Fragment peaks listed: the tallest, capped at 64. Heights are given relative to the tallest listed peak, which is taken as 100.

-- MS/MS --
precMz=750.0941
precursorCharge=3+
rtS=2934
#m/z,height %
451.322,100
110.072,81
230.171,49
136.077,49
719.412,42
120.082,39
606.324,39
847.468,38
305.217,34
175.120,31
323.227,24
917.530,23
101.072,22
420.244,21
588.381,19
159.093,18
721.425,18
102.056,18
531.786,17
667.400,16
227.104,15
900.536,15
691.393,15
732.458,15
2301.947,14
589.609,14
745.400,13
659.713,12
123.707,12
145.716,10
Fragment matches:
ion	m/z
Imm-Q	101.07
Imm-E	102.06
Imm-H	110.07
Imm-W	159.09
whole tag	305.22
b(1)	420.24
y(1)	451.32
y(2)	588.38
b(2)	606.32
b(3)	719.41
b(4)	847.47
Candidates, best first:
* [TMTpro]-DWIQNTLGVSLEHK[TMTpro] 99%
Modified residues: a TMTpro tag on the N-terminus and a TMTpro tag on K14 | Molecular formula: C89[13C]14H164N22[15N]4O29 | Monoisotopic mass: 2247.2509 Da | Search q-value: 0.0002 | From protein: Alkyldihydroxyacetonephosphate synthase, peroxisomal (Agps, Q8C0I1) | Protein positions: 117-130 | Organism: Mus musculus | Stretches of unproven order: N5-E12

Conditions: Species: Mus musculus. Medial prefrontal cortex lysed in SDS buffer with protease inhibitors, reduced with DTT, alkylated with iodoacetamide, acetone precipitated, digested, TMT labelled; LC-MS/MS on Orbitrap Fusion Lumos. The sample: material: medial prefrontal cortex. The protein sample was treated with trypsin for digestion. Measured on Orbitrap Fusion Lumos.